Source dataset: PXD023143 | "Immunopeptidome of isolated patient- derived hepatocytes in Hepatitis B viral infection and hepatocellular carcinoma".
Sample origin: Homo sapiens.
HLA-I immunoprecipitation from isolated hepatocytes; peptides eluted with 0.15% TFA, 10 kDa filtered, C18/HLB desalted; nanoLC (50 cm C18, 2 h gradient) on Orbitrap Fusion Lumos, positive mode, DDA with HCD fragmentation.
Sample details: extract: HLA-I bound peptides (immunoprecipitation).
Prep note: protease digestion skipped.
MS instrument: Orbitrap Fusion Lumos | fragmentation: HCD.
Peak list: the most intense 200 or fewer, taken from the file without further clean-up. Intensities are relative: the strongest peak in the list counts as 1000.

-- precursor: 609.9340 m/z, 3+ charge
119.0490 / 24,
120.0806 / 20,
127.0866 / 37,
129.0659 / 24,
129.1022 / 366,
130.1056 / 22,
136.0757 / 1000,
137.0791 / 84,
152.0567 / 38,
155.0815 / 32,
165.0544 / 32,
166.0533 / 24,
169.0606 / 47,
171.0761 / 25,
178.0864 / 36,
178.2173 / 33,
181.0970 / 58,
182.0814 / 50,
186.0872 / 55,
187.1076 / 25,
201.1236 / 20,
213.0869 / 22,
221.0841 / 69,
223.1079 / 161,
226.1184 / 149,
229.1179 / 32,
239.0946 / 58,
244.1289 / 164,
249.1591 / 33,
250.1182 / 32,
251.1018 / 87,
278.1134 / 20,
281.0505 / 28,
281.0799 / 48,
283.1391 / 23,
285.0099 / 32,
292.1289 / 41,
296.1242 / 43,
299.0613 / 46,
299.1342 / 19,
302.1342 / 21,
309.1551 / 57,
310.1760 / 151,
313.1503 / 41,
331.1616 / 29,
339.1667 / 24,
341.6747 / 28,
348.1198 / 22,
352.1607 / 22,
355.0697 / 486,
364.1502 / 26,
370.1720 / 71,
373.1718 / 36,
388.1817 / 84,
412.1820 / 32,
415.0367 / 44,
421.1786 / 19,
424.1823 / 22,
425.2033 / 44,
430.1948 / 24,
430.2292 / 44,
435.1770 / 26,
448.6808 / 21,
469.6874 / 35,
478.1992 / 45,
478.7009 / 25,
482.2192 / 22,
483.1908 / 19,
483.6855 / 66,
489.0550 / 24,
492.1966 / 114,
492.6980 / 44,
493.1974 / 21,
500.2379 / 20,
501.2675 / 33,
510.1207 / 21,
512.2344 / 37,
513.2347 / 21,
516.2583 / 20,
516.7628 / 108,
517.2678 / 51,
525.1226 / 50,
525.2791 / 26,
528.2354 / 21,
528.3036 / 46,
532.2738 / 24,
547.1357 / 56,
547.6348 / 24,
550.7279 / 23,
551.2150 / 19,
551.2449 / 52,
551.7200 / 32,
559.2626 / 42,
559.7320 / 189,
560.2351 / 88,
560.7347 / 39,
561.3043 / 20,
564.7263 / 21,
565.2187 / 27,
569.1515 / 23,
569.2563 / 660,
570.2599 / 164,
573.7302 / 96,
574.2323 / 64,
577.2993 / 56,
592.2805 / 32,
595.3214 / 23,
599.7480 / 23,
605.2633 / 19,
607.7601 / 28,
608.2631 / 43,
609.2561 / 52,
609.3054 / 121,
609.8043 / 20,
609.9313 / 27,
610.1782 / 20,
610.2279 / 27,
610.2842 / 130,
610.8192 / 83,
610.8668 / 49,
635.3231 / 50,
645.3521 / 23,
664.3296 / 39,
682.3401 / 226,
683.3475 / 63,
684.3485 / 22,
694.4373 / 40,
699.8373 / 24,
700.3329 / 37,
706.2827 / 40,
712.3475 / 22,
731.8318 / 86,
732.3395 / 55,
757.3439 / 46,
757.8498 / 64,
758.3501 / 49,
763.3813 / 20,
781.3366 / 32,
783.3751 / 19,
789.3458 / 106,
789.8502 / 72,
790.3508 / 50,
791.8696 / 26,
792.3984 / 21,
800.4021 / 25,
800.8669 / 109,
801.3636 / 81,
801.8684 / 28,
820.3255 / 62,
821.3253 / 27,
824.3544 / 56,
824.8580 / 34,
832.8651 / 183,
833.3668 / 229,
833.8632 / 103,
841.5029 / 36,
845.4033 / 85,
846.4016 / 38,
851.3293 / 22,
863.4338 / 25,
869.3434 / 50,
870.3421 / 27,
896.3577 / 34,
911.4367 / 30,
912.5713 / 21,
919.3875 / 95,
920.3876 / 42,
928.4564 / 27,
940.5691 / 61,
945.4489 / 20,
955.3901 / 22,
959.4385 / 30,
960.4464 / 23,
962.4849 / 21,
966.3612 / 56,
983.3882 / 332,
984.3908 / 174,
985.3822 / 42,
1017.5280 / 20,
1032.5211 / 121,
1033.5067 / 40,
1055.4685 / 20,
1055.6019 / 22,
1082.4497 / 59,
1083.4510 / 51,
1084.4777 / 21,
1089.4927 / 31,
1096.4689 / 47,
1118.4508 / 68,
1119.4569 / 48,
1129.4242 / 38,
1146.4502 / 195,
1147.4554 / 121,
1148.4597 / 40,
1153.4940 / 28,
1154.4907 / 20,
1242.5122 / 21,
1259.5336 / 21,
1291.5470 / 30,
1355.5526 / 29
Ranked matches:
- YSDM[+15.9949]REANYIGSDKY, probability 99%
Molecular formula: C78H114N20O29S; Theoretical neutral mass: 1826.7781 Da; Error: +1.1 ppm; Neutral mass: 1826.780 Da; Order taken from the database: M4-A7
Fragment annotation: immonium Y (136.0757) | immonium Y 13C (137.0791) | y1 (182.0814) | int AN (186.0872) | a2 (223.1079) | int DK (244.1289) | int NY-CO (250.1182) | b2 (251.1018) | int NY (278.1134) | y2 (310.1760) | int SDK-H2O (313.1503) | int SDK (331.1616) | y6++ (341.6747) | b3-H2O (348.1198) | int IGSD (373.1718) | int GSDK (388.1817) | y3 (425.2033) | b7++ (435.1770) | b8-H2O++ (483.1908) | b8-NH3++ (483.6855) | b8++ (492.1966) | b8++ 13C (492.6980) | b8++ 13C2 (493.1974) | y4 (512.2344) | y4 13C (513.2347) | y5-H2O (551.2449) | b9-H2O++ (564.7263) | b9-NH3++ (565.2187) | y5 (569.2563) | y5 13C (570.2599) | b9++ (573.7302) | b9++ 13C (574.2323) | b5-CH4SO (605.2633) | parent+++ (609.9313) | y6-H2O (664.3296) | y6 (682.3401) | y6 13C (683.3475) | y6 13C2 (684.3485) | y12-CH4SO++ (699.8373) | y12-CH4SO++ 13C (700.3329) | y12++ (731.8318) | y12++ 13C (732.3395) | y13-CH4SO++ (757.3439) | y13-CH4SO++ 13C (757.8498) | y13-CH4SO++ 13C2 (758.3501) | y13++ (789.3458) | y13++ 13C (789.8502) | y13++ 13C2 (790.3508) | y14-CH4SO++ (800.8669) | y14-CH4SO++ 13C (801.3636) | y14-CH4SO++ 13C2 (801.8684) | y14-NH3++ (824.3544) | y14-NH3++ 13C (824.8580) | y14++ (832.8651) | y14++ 13C (833.3668) | y14++ 13C2 (833.8632) | y7 (845.4033) | y7 13C (846.4016) | b7-H2O (851.3293) | b7 (869.3434) | b7 13C (870.3421) | b8-CH4SO (919.3875) | b8-CH4SO 13C (920.3876) | a8 (955.3901) | y8 (959.4385) | y8 13C (960.4464) | b8-NH3 (966.3612) | b8 (983.3882) | b8 13C (984.3908) | b9-CH4SO (1082.4497) | b9-CH4SO 13C (1083.4510) | a9 (1118.4508) | a9 13C (1119.4569) | b9-NH3 (1129.4242) | b9 (1146.4502) | b9 13C (1147.4554) | b9 13C2 (1148.4597) | b10-NH3 (1242.5122) | b10 (1259.5336)